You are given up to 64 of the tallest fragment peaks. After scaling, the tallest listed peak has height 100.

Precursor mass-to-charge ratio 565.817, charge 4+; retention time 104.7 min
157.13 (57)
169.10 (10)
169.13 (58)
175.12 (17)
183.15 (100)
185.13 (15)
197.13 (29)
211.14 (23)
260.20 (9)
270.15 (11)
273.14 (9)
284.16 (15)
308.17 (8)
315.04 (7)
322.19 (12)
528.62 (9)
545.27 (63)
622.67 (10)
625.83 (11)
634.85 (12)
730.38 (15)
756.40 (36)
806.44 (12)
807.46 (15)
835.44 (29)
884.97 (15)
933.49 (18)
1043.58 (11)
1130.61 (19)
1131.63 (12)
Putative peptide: ALPLPVSAPFHSSLLK[Carbamidomethyl]PASDR
Estimated probability: 90%
Competing matches: nothing close
Elemental formula: C103H166N28O29; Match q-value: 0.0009; Organism: Cupriavidus metallidurans; Precursor neutral mass: 2259.239 Da
Peaks accounted for: 157.13 = a2 | 169.10 = int AP | 169.13 = int PV-CO | 175.12 = y1 | 183.15 = int LP-CO | 185.13 = b2 | 197.13 = int PV | 211.14 = int LP | 273.14 = y5++ | 284.16 = int PVS | 545.27 = y5 | 622.67 = y17+++ | 625.83 = y11-NH3++ | 730.38 = y6 | 756.40 = y13++ | 835.44 = y15++ | 884.97 = y16++ | 933.49 = y17++ | 1043.58 = y9 | 1130.61 = y10

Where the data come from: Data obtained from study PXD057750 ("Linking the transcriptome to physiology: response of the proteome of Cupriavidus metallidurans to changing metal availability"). Organism: Cupriavidus metallidurans CH34. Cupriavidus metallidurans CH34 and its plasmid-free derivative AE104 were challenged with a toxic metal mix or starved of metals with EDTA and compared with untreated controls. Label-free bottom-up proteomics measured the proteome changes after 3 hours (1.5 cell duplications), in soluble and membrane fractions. Sample conditions: medium: Tris-buffered mineral salt medium with sodium gluconate. The proteins were cleaved with trypsin. Spectra were recorded on Orbitrap Exploris 480 using HCD fragmentation.